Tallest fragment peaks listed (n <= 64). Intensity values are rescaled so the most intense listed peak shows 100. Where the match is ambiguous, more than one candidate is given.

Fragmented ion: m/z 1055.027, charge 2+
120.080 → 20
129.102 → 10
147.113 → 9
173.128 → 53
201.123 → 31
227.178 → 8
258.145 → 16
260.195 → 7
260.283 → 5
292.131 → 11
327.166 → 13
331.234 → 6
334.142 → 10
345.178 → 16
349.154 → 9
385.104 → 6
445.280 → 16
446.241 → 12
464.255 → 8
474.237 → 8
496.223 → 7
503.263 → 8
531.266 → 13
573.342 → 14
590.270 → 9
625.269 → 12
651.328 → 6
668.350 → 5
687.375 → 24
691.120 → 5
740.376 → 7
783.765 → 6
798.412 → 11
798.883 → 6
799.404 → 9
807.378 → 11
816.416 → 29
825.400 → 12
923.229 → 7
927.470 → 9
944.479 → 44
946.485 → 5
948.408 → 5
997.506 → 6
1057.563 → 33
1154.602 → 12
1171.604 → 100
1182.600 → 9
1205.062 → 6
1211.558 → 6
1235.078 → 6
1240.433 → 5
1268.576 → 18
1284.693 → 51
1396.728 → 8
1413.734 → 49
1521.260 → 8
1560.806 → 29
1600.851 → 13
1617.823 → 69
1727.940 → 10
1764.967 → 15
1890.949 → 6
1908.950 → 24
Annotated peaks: 1171.60 is y10; 1617.82 is y14; 173.13 is a2; 1284.69 is y11; 1413.73 is y12; 944.48 is y8; 1057.56 is y9; 201.12 is b2; 1560.81 is y13; 816.42 is y7; 1908.95 is y17; 687.38 is y6; 120.08 is F immonium; 345.18 is b4; 258.15 is b3; 445.28 is y4; 573.34 is y5; 327.17 is b4-H2O; 292.13 is int. GSF; 798.41 is y7-H2O; 807.38 is b8-H2O; 129.10 is y1-H2O; 334.14 is int. GFE; 799.40 is y7-NH3; 147.11 is y1; 474.24 is b5-H2O; 260.20 is y2; 331.23 is y3; 1890.95 is y17-H2O
Proposed sequence: TVGSFGFEINLQENQNALK, 0.99
Mods: none
Chemical formula: C93H145N25O31
Theoretical neutral mass: 2108.0538 Da
Organism: Homo sapiens
Order not fixed by the main ion series: T1-V2

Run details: Taxon: Homo sapiens. Method used for fragmentation: HCD.